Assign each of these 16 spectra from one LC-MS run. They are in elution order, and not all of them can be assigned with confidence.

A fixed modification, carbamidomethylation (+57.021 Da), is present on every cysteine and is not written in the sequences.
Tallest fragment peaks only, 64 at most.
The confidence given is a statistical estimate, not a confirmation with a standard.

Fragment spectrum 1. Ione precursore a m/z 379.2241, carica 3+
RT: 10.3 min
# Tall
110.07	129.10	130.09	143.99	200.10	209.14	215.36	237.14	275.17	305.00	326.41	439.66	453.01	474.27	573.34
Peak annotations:
110.07 → imm(H)
129.10 → y1-H2O+
130.09 → y1-NH3+
200.10 → int. AQ
209.14 → a2+
237.14 → b2+
275.17 → y2+
474.27 → y4+
573.34 → y5+
Putative peptide: HVKPTVAQQK
Reliability: very likely
Also possible: none
Error: -0.4 ppm
Intensity explained: 69%
Cleavages seen: 4 of 9
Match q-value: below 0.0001
Neutral mass: 1134.650 Da

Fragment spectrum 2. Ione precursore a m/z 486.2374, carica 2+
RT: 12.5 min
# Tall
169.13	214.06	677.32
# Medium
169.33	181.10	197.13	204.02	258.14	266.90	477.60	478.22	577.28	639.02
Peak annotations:
258.14 → y2-H2O+
478.22 → y4+
577.28 → y5+
Putative peptide: EPAPVSDEK
Reliability: very likely
Also possible: none
Error: -0.5 ppm
Intensity explained: 18%
Cleavages seen: 2 of 8
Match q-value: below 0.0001
Neutral mass: 970.460 Da

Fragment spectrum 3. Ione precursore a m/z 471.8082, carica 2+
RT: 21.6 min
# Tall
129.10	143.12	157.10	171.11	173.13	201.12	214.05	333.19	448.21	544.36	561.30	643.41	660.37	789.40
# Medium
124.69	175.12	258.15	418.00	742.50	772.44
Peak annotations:
173.13 → a2+
175.12 → y1+
201.12 → b2+
544.36 → y5+
643.41 → y6+
742.50 → y7+
Putative peptide: SLVVAGIKR
Reliability: near certain
Also possible: none
Error: -0.4 ppm
Intensity explained: 28%
Cleavages seen: 4 of 8
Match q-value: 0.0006
Neutral mass: 941.602 Da

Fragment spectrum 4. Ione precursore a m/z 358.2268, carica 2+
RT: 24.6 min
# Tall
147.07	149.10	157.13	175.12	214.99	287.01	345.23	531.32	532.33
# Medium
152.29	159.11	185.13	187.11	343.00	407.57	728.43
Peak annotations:
157.13 → a2+
175.12 → y1+
185.13 → b2+
345.23 → y3+
531.32 → y5+
Putative peptide: ALSVIGR
Reliability: likely
Also possible: none
Neutral mass: 714.439 Da

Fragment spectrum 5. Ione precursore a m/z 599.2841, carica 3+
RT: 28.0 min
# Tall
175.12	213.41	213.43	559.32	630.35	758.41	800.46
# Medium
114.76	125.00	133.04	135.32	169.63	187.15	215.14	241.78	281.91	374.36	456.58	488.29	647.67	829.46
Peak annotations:
133.04 → imm(C(cam))
175.12 → y1+
187.15 → a2+
215.14 → b2+
488.29 → y4+
559.32 → y5+
630.35 → y6+
758.41 → y8+
829.46 → y9+
Putative peptide: TLHDEPNCAGAAAALER
Reliability: very likely
Also possible: none
Error: -0.8 ppm
Intensity explained: 41%
Cleavages seen: 7 of 16
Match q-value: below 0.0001
Neutral mass: 1794.830 Da

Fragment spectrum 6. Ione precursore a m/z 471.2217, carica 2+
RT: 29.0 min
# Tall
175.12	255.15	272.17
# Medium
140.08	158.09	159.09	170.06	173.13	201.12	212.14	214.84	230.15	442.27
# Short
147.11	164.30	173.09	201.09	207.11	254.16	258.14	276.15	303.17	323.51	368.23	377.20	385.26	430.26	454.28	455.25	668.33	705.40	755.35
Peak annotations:
147.11 → y1+
159.09 → imm(W)
258.14 → y2-H2O+
276.15 → y2+
377.20 → y3+
668.33 → y6+
755.35 → y7+
Putative peptide: WSGSFTEK
Reliability: very likely
Also possible: none
Error: -0.2 ppm
Intensity explained: 11%
Cleavages seen: 5 of 7
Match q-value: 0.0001
Neutral mass: 940.429 Da

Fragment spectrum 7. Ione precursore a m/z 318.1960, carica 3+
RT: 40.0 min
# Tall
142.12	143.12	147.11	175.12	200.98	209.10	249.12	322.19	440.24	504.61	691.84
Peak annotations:
175.12 → y1+
209.10 → b2+
322.19 → b3+
Putative peptide: AHLLPVFR
Reliability: very likely
Also possible: none
Error: +0.8 ppm
Intensity explained: 44%
Cleavages seen: 3 of 7
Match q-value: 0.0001
Neutral mass: 951.566 Da

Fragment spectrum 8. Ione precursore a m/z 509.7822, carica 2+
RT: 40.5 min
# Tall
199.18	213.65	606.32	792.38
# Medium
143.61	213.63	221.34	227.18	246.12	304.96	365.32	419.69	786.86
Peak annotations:
199.18 → a2+
227.18 → b2+
606.32 → y6+
792.38 → y8+
Putative peptide: IIGEPGTGFK
Reliability: toss-up
Also possible: none
Neutral mass: 1017.550 Da

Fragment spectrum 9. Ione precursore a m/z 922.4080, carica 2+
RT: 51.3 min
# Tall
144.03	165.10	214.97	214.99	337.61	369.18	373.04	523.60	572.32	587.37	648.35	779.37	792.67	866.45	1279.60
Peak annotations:
648.35 → y6+
779.37 → y7+
1279.60 → y12+
Putative peptide: FCGAEGTENVMPASAFR
Reliability: toss-up
Also possible: none
Neutral mass: 1842.801 Da

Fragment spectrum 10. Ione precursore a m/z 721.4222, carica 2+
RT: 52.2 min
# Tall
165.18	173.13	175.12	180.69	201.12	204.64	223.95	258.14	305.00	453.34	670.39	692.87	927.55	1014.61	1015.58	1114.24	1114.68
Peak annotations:
173.13 → a2+
175.12 → y1+
201.12 → b2+
258.14 → b3+
927.55 → y9+
1014.61 → y10+
Putative peptide: SLGAVSPTTAGVILR
Reliability: very likely
Also possible: none
Error: -0.1 ppm
Intensity explained: 46%
Cleavages seen: 5 of 14
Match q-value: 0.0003
Neutral mass: 1440.830 Da

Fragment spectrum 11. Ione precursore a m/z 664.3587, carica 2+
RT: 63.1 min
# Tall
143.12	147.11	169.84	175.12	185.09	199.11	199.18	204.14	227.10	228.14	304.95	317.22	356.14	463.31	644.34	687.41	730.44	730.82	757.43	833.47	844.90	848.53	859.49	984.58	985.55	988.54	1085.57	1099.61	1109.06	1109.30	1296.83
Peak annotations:
147.11 → y1+
204.14 → y2+
317.22 → y3+
356.14 → int. PEE
730.44 → y7+
859.49 → y8+
988.54 → y9+
1085.57 → y10+
Putative peptide: (ac)-TVPEEAQTLIGK
Reliability: near certain
Also possible: none
Error: -0.2 ppm
Intensity explained: 29%
Cleavages seen: 7 of 11
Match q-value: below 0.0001
Neutral mass: 1326.703 Da

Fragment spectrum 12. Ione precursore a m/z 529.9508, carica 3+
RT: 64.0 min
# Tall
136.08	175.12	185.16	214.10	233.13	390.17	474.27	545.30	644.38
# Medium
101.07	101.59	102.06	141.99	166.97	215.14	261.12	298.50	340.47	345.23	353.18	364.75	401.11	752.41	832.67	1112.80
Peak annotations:
101.07 → imm(Q)
102.06 → a1+
136.08 → imm(Y)
175.12 → y1+
215.14 → a2+
233.13 → int. PY-CO
261.12 → int. PY
345.23 → y3+
353.18 → b3-H2O+
390.17 → int. PYE
474.27 → y4+
545.30 → y5+
644.38 → y6+
Putative peptide: ELQAPYELVAEVAR
Reliability: very likely
Also possible: none
Error: +0.1 ppm
Intensity explained: 61%
Cleavages seen: 5 of 13
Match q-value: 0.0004
Neutral mass: 1586.831 Da

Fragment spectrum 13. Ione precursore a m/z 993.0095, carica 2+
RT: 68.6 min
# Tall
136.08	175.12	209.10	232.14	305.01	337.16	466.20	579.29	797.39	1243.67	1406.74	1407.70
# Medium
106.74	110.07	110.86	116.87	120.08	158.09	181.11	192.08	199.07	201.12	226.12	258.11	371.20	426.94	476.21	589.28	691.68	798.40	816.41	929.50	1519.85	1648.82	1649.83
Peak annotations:
110.07 → imm(H)
136.08 → imm(Y)
158.09 → y1-NH3+
175.12 → y1+
181.11 → a2+
201.12 → int. SL
209.10 → b2+
232.14 → y2+
258.11 → int. QE
337.16 → b3+
466.20 → b4+
476.21 → y4+
579.29 → b5+
589.28 → y5+
798.40 → y7-H2O+
816.41 → y7+
929.50 → y8+
1243.67 → y11+
1406.74 → y12+
Putative peptide: AHQEIYNSLLQVLEDGR
Reliability: near certain
Also possible: none
Error: +1.5 ppm
Intensity explained: 69%
Cleavages seen: 11 of 16
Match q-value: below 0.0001
Neutral mass: 1984.004 Da

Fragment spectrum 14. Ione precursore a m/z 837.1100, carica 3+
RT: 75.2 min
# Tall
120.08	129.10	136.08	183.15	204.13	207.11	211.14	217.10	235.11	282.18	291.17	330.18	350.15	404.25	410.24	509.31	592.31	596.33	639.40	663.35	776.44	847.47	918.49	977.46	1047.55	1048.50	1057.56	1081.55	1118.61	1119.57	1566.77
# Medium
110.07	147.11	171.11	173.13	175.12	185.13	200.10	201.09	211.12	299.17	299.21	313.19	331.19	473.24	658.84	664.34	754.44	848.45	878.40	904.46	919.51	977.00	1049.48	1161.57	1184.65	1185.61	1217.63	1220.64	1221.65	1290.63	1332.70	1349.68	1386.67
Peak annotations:
110.07 → imm(H)
120.08 → imm(F)
129.10 → y1-H2O+
147.11 → y1+
171.11 → int. VA
183.15 → int. IP-CO
185.13 → int. LA
200.10 → int. AQ
201.09 → int. AE
204.13 → y2+
207.11 → a2+
211.14 → int. IP
217.10 → b2-H2O+
235.11 → b2+
291.17 → y3+
299.17 → int. AQV
330.18 → b3-H2O+
350.15 → int. PHD
404.25 → y4+
410.24 → int. PLAQ
509.31 → int. PLAQV
592.31 → y6+
663.35 → y7+
776.44 → y8+
847.47 → y9+
918.49 → y10+
1047.55 → y11+
1081.55 → y22++
1118.61 → y12+
1332.70 → y14+
1566.77 → y16+
Putative peptide: FSIPLAQVSPHDVAEAAIAGMLSGK
Reliability: near certain
Also possible: none
Error: +1.4 ppm
Intensity explained: 66%
Cleavages seen: 15 of 24
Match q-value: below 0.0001
Neutral mass: 2508.308 Da

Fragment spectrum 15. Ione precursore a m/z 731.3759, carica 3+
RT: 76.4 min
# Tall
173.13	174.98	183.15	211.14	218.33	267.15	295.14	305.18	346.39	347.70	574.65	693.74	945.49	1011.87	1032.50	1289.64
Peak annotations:
267.15 → a2+
295.14 → b2+
305.18 → y3+
945.49 → y9+
1032.50 → y10+
1289.64 → y13+
Putative peptide: FFNGNPILGTVSGGLEHFTGK
Reliability: very likely
Also possible: none
Error: -0.2 ppm
Intensity explained: 48%
Cleavages seen: 5 of 20
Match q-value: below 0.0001
Neutral mass: 2191.106 Da

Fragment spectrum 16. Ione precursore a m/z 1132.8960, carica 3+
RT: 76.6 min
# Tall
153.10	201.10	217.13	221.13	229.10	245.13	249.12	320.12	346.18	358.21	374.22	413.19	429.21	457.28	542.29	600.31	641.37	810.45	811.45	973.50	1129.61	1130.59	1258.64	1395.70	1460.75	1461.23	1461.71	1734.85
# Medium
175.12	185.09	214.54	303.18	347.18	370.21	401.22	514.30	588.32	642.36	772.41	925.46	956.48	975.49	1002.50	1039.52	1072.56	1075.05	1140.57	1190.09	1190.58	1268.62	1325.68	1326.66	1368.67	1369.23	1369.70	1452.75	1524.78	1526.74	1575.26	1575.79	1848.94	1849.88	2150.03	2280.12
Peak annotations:
175.12 → y1+
185.09 → int. PS
201.10 → int. PM-CO
217.13 → int. FP-CO
221.13 → a2+
229.10 → int. PM
245.13 → int. FP
249.12 → b2+
303.18 → y2+
346.18 → b3+
358.21 → int. PFL
374.22 → y3+
413.19 → int. PMPS
457.28 → int. PFLV
600.31 → y5+
641.37 → int. PSPFLV
810.45 → y7+
956.48 → y8-NH3+
973.50 → y8+
1039.52 → y18++
1072.56 → y9+
1075.05 → y19++
1129.61 → y10+
1140.57 → y20++
1190.09 → y21++
1258.64 → y11+
1368.67 → y24++
1395.70 → y12+
1460.75 → y26++
1734.85 → y15+
1848.94 → y16+
2280.12 → y20+
Putative peptide: TFPMPSPFLVMATQNPIEHEGVYPLPEAQR
Reliability: near certain
Also possible: none
Error: -0.6 ppm
Intensity explained: 65%
Cleavages seen: 20 of 29
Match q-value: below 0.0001
Neutral mass: 3395.666 Da

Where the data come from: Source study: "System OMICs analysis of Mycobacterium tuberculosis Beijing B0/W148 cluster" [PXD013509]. In terms of species, the sample is from Mycobacterium tuberculosis. Enzyme used for proteolysis: trypsin. Tandem mass spectra were obtained on Q Exactive.